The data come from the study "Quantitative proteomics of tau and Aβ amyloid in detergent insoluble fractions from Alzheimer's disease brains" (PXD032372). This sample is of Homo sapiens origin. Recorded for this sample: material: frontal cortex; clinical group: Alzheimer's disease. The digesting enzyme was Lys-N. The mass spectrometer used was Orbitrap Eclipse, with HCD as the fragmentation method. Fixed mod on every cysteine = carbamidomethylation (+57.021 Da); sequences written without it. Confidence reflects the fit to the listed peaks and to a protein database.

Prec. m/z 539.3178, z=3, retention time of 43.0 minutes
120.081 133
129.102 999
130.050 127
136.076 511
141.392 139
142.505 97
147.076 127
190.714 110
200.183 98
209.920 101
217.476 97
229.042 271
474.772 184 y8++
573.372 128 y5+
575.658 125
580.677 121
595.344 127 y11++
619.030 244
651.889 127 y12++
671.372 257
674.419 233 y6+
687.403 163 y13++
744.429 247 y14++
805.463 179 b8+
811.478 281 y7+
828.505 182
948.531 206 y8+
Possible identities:
* KNALGAIHHTISVRV	99%
Formula: C71H122N24O19
Precursor error: -0.1 ppm
Cleavages seen: 8 of 14
Protein: Neuronal cell adhesion molecule (NRCAM, Q92823)
Protein positions: 343-357
Protein's organism: Homo sapiens
Observed mass: 1614.932 Da